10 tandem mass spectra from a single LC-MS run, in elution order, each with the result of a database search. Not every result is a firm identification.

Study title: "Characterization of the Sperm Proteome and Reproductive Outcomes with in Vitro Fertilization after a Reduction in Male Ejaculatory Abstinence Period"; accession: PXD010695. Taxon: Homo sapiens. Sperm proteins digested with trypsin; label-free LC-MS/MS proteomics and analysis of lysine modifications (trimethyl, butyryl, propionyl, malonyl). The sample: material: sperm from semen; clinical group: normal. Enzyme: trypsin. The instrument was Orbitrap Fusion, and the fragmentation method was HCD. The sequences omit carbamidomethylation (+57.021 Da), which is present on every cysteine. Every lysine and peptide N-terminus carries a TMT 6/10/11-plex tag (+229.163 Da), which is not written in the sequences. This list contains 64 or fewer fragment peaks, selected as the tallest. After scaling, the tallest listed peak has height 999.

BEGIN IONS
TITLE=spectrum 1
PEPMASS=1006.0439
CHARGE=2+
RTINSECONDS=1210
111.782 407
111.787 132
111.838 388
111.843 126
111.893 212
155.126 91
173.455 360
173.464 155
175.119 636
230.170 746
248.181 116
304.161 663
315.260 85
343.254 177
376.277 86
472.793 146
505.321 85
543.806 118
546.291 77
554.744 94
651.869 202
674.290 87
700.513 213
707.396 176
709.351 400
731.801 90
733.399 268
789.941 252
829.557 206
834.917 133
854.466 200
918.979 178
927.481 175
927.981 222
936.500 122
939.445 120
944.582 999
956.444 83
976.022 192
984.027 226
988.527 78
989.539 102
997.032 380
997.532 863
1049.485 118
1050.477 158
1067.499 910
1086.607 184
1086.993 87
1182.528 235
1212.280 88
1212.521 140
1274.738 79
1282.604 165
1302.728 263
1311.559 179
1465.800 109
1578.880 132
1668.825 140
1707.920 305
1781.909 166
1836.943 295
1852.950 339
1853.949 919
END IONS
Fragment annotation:
- y1+ +R, 175.119
- y2+ +E, 304.161
- y4+ +LE, 546.291
- y5+ +Y, 709.351
- y7+ +TE, 939.445
- y8+ +Q, 1067.499
- y9+ +D, 1182.528
- y10+ +E, 1311.559
- y11+ +K, 1668.825
- y11++, 834.917
- b1+ +L, 343.254
- b2+ +K, 700.513
- b3+ +E, 829.557
- b4+ +D, 944.582
- b7+ +QTE, 1302.728
- b7++, 651.869
- b8+ +Y, 1465.800
- b8++, 733.399
- b9+ +L, 1578.880
- b9++, 789.941
- b10+ +E, 1707.920
- b10++, 854.466
- b11++ +E, 918.979
- y8-H2O+, 1049.485
- y8-NH3+, 1050.477
- a1+, 315.260
- a7+, 1274.738
- precursor-H2O++, 997.032
- precursor-NH3++, 997.532
- cleaved tag, 230.170
Proposed peptide: LKEDQTEYLEER [secure]
Theoretical neutral mass: 2010.0675 Da | Stretches of unproven order: T6-E7

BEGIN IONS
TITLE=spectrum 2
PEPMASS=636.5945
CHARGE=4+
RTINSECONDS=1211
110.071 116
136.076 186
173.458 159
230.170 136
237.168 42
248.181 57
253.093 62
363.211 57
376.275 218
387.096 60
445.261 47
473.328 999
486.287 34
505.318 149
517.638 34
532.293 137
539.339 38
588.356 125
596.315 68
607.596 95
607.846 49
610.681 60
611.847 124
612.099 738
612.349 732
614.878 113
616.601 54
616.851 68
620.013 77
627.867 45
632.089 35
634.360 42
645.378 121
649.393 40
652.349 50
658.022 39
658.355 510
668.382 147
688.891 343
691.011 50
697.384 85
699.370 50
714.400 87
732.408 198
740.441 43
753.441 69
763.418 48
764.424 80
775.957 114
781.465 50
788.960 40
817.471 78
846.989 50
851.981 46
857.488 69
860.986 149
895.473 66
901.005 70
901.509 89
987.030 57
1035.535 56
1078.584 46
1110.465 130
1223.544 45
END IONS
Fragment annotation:
- y1+ +K, 376.275
- y2+ +P, 473.328
- y2++, 237.168
- y3+ +D, 588.356
- y4++ +H, 363.211
- b2+ +SQ, 445.261
- b3+ +S, 532.293
- b4+ +L, 645.378
- b5+ +S, 732.408
- b6+ +Y, 895.473
- b15+++, 691.011
- y10-H3PO4++, 740.441
- y11-H3PO4++, 775.957
- y12-H3PO4++, 857.488
- y13-H3PO4++, 901.005
- b5-H2O+, 714.400
- b8-H3PO4+, 1035.535
- b10-H3PO4++, 753.441
- b11-H3PO4++, 788.960
- b12-H3PO4++, 817.471
- b13-H3PO4++, 860.986
- b15-H3PO4++, 987.030
- precursor-H3PO4++++, 612.099
- precursor-H2O++++, 632.089
- internal HD, 253.093
- imm H, 110.071
- imm Y, 136.076
- cleaved tag, 230.170
- precursor-H3PO4++++ iso1, 612.349
- y13-H3PO4++ iso1, 901.509
Proposed peptide: SQSLSYAS[+79.9663]LKAGSHDPK [probable]
Theoretical neutral mass: 2542.3401 Da | Stretches of unproven order: S1-Q2, A7-S13

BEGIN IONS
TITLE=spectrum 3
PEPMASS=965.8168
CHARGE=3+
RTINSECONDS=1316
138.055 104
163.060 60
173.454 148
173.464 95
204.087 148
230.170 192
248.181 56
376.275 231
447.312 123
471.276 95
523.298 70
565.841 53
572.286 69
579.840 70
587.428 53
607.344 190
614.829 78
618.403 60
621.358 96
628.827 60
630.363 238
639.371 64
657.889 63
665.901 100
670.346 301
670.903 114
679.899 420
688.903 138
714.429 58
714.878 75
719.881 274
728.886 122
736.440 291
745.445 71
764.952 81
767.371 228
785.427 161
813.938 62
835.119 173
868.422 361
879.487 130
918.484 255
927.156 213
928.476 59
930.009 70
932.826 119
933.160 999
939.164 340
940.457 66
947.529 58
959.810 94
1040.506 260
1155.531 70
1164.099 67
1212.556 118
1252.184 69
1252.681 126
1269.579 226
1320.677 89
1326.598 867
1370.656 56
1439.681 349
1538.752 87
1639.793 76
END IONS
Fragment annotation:
- y1+ +K, 376.275
- y2+ +A, 447.312
- y3+ +C, 607.344
- y4+ +C, 767.371
- y5+ +T, 868.422
- y7+ +TA, 1040.506
- y8+ +D, 1155.531
- y9+ +G, 1212.556
- y10+ +G, 1269.579
- y11+ +G, 1326.598
- y12+ +I, 1439.681
- y13+ +V, 1538.752
- y14+ +T, 1639.793
- y18++, 1164.099
- b6++, 572.286
- b7++ +I, 628.827
- b9++ +TV, 728.886
- b10++ +I, 785.427
- b11++ +G, 813.938
- b14++ +GGD, 928.476
- b3-H3PO4+, 471.276
- b6-H3PO4++, 523.298
- b7-H3PO4++, 579.840
- b8-H3PO4++, 630.363
- b8-H2O++, 670.346
- b9-H3PO4++, 679.899
- b9-H2O++, 719.881
- b10-H3PO4++, 736.440
- b11-H3PO4++, 764.952
- b14-H3PO4++, 879.487
- b15-H3PO4++, 930.009
- precursor-H3PO4+++, 933.160
- precursor-H2O+++, 959.810
- cleaved tag, 230.170
Proposed peptide: ATS[+79.9663]KGCITVIGGGDTATCCAK [favoured]; or AT[+79.9663]SKGCITVIGGGDTATCCAK [outside chance]

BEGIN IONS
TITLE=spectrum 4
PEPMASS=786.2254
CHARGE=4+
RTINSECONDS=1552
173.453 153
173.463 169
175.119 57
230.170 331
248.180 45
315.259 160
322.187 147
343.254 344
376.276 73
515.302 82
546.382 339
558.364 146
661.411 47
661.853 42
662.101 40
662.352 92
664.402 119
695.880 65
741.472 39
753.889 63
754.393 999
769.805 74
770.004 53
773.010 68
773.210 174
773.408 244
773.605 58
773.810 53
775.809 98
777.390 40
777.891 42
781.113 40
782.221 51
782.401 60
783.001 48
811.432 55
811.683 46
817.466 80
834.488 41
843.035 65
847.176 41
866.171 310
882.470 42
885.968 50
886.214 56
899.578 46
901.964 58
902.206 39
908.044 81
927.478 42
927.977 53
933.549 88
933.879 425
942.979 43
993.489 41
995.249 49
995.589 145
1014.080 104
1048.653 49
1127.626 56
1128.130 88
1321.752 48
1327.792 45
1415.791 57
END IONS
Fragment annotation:
- y1+ +K, 376.276
- y3+ +GI, 546.382
- y4+ +N[+0.9840], 661.411
- y6++ +KP, 558.364
- y8+ +PD, 1327.792
- y8++, 664.402
- y9++ +K, 843.035
- y10++ +I, 899.578
- y13++ +GQL, 1048.653
- y15+++ +TQ, 775.809
- y17+++ +VD, 847.176
- y19+++ +PY, 933.879
- b1+ +I, 343.254
- b5+, 817.466
- b12++, 908.044
- b14++ +PD, 1014.080
- b17+++ +KPN[+0.9840], 866.171
- a1+, 315.259
- cleaved tag, 230.170
Proposed peptide: IPYVDTQGQLIKPDKPN[+0.9840]GIK [secure]
Theoretical neutral mass: 3140.8621 Da | Stretches of unproven order: P2-Y3, V4-D5, T6-Q7, G8-L10, P13-D14, K15-P16, G18-I19

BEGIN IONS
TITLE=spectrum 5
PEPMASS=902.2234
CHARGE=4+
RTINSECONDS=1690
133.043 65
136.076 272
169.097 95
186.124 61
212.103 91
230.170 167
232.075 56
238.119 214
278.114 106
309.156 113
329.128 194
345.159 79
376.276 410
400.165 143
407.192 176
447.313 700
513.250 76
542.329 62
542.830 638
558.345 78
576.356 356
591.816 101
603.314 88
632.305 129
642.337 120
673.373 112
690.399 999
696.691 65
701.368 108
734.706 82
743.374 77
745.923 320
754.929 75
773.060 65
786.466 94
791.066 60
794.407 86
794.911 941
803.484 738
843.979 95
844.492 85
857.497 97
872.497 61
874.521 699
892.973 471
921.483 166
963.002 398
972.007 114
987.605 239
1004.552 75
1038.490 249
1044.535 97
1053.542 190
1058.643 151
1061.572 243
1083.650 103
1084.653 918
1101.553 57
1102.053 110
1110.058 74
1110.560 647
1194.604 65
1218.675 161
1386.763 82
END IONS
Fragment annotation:
- y1+ +K, 376.276
- y2+ +A, 447.313
- y3+ +E, 576.356
- y4+ +N, 690.399
- y5+ +L, 803.484
- y6+ +A, 874.521
- y7+ +L, 987.605
- y8+ +A, 1058.643
- y9+ +C, 1218.675
- y11+ +PA, 1386.763
- b6++, 591.816
- b10++, 794.911
- b12++ +PV, 892.973
- b13++ +G, 921.483
- b14++ +T, 972.007
- b15++ +Y, 1053.542
- b16++ +N, 1110.560
- b18++ +PA, 1194.604
- y3-H2O+, 558.345
- y4-NH3+, 673.373
- y6-NH3+, 857.497
- b6-H3PO4+, 1084.653
- b6-H3PO4++, 542.830
- b10-H3PO4++, 745.923
- b12-H3PO4++, 843.979
- b13-H3PO4++, 872.497
- b14-H2O++, 963.002
- b15-H3PO4++, 1004.552
- b15-H2O++, 1044.535
- b16-H3PO4++, 1061.572
- b16-H2O++, 1101.553
- b16-NH3++, 1102.053
- internal PA, 169.097
- internal NP, 212.103
- internal AC, 232.075
- internal YN, 278.114
- internal PAC, 329.128
- internal CAL, 345.159
- internal PACA, 400.165
- internal PPPD, 407.192
- internal PACAL, 513.250
- internal PPPDPV, 603.314
- internal PVGTYN, 632.305
- imm C(cam), 133.043
- imm Y, 136.076
- cleaved tag, 230.170
Proposed peptide: T[+79.9663]QGQKTPPPDPVGTYNPACALALNEAK [favoured]; or TQGQKT[+79.9663]PPPDPVGTYNPACALALNEAK [outside chance]

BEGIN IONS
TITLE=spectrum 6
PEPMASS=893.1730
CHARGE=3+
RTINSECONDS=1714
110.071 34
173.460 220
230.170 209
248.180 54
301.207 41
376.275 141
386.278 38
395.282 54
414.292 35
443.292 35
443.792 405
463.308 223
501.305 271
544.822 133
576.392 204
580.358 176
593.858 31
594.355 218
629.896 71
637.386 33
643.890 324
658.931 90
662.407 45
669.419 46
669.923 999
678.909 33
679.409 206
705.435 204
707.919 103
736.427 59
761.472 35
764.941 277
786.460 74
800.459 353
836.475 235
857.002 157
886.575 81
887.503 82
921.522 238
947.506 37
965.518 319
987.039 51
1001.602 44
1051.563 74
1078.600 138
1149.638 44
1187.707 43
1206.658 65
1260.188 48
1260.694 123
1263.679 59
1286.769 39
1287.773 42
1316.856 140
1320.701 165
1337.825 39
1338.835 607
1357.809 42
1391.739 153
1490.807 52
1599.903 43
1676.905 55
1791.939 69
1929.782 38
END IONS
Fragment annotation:
- y1+ +K, 376.275
- y2+ +S, 463.308
- y3+ +L, 576.392
- y4+ +E, 705.435
- y5+ +M, 836.475
- y6+ +E, 965.518
- y7+ +I, 1078.600
- y8+ +A, 1149.638
- y9+ +G, 1206.658
- y10+ +G, 1263.679
- y11+ +G, 1320.701
- y12+ +A, 1391.739
- y13+ +V, 1490.807
- y15+ +SV, 1676.905
- y16+ +D, 1791.939
- b1+ +A, 301.207
- b2+ +I, 414.292
- b3++ +K, 386.278
- b4+ +N[+0.9840], 886.575
- b4++, 443.792
- b5+ +D, 1001.602
- b5++, 501.305
- b6++ +S, 544.822
- b7+ +V, 1187.707
- b7++, 594.355
- b8+ +V, 1286.769
- b8++, 643.890
- b9+ +A, 1357.809
- b9++, 679.409
- b10++ +G, 707.919
- b11++ +G, 736.427
- b12++ +G, 764.941
- b13+ +A, 1599.903
- b13++, 800.459
- b14++ +I, 857.002
- b15++ +E, 921.522
- b16++ +M, 987.039
- b17++ +E, 1051.563
- y6-H2O+, 947.506
- precursor-NH3+++, 887.503
- cleaved tag, 230.170
- b8+ iso1, 1287.773
Proposed peptide: AIKN[+0.9840]DSVVAGGGAIEMELSK [secure]
Theoretical neutral mass: 2676.4977 Da | Stretches of unproven order: none

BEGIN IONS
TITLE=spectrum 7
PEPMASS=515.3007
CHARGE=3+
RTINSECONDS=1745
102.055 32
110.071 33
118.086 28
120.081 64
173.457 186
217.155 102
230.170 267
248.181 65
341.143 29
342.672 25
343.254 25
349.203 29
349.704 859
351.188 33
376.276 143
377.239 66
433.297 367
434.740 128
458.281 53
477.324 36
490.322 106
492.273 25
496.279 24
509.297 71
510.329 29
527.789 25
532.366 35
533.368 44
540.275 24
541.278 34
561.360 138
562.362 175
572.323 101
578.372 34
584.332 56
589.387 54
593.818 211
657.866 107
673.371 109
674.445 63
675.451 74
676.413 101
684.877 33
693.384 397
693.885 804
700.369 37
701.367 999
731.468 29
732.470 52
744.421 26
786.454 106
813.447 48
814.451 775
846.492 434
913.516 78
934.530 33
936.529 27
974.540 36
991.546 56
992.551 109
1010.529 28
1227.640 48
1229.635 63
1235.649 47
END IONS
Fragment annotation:
- y1+ +K, 376.276
- y2+ +G, 433.297
- y2++, 217.155
- y3+ +V, 532.366
- y4+ +G, 589.387
- y5+ +S, 676.413
- y8++ +LGD[+21.9819], 492.273
- y9++ +A, 527.789
- y10++ +L, 584.332
- b1+ +F, 377.239
- b2+ +L, 490.322
- b3+ +A, 561.360
- b4+ +L, 674.445
- b5+ +G, 731.468
- a3+, 533.368
- precursor-H2O+++, 509.297
- imm F, 120.081
- cleaved tag, 230.170
Proposed peptide: FLALGDSGVGK plus a sodium ion in place of a proton (+21.982 Da), site not determined [probable]

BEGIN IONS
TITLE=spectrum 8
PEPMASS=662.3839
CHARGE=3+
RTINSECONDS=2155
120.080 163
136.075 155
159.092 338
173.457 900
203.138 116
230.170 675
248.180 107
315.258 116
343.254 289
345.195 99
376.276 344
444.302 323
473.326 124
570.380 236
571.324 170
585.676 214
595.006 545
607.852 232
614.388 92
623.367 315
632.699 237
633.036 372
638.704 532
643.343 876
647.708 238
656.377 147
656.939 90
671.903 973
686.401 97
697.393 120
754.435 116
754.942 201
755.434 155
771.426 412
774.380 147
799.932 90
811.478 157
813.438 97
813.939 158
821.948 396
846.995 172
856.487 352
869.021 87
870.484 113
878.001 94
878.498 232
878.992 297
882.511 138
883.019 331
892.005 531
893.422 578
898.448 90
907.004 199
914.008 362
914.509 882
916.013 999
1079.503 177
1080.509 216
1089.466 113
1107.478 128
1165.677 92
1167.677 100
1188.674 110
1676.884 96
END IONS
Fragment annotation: -
Proposed peptide: no reliable match

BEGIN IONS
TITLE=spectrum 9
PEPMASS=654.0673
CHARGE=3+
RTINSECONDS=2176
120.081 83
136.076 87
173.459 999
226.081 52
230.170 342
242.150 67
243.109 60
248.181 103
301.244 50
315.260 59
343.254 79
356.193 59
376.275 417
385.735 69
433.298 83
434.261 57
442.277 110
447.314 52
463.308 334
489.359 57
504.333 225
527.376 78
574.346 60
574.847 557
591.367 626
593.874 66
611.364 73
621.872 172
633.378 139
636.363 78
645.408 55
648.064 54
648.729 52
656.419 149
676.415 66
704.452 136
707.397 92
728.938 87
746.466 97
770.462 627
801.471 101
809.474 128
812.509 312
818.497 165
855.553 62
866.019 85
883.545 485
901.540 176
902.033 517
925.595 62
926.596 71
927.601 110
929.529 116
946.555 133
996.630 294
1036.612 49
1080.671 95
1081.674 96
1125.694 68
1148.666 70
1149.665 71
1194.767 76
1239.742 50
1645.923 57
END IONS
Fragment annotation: -
Proposed peptide: unassigned

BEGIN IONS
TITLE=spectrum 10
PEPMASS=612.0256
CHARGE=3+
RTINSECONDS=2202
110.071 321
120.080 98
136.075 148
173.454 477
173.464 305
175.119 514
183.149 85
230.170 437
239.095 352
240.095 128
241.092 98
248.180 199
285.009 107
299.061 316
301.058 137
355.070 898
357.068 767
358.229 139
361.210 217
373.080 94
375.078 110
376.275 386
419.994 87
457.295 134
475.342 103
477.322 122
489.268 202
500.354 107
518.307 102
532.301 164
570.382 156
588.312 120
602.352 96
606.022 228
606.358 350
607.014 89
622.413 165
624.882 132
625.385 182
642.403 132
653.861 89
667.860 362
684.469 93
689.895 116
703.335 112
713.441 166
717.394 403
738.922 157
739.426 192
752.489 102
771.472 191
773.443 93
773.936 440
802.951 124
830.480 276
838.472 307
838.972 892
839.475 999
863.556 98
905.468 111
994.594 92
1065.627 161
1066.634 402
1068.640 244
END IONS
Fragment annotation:
- y1+ +R, 175.119
- y4+ +VIL, 500.354
- y7+ +AAE, 771.472
- y14++, 738.922
- b1+ +Q, 358.229
- b2+ +V, 457.295
- b3+ +L, 570.382
- y8-NH3+, 905.468
- b5-H2O+, 752.489
- precursor-H2O+++, 606.022
- cleaved tag, 230.170
- precursor-H2O+++ iso1, 606.358
- y14++ iso1, 739.426
Proposed peptide: QVLLSAAEAAEVILR with a sodium ion in place of a proton (+21.982 Da) (unlocalised) [uncertain]